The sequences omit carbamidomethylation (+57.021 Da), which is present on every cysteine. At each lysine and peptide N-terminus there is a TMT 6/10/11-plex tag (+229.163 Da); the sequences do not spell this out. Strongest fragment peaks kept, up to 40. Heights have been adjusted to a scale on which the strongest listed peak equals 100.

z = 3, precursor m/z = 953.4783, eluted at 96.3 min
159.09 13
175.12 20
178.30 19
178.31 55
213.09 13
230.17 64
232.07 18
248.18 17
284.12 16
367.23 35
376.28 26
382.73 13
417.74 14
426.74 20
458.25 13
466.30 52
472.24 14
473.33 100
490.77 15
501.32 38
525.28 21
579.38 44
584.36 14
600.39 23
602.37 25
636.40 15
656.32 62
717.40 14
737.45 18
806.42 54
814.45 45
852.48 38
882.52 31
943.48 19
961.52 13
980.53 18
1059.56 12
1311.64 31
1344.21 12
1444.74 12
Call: HVLGTDQSEDILCAEFPDEPK (near certain)
Formula: C119[13C]8H198N28[15N]2O42S | Precursor mass error: -2.8 ppm | Backbone bonds with an ion: 14 of 20 | Protein match: Prolyl endopeptidase (Prep, Q9QUR6) | Residues: 213-233 | Species: Mus musculus | Measured neutral mass: 2857.413 Da | Specificity: one end was not made by the enzyme
Fragment assignments: internal PD 213.09, intact tag 230.17, internal CA 232.07, b1 367.23, y1 376.28, b6-H2O^2 417.74, b6^2 426.74, b2 466.30, y2 473.33, b7^2 490.77, b8-H2O^2 525.28, b3 579.38, y3-H2O 584.36, y3 602.37, b4 636.40, b10^2 656.32, y4 717.40, b5 737.45, y5 814.45, b6 852.48, y6 961.52, b7 980.53, b10 1311.64

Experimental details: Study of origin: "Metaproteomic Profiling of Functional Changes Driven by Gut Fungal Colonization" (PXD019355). Sample species: Mus musculus. Experimental condition: material: jejunal tissue. Protein cleavage by trypsin. MS instrument: Orbitrap Fusion Lumos | fragmentation: HCD.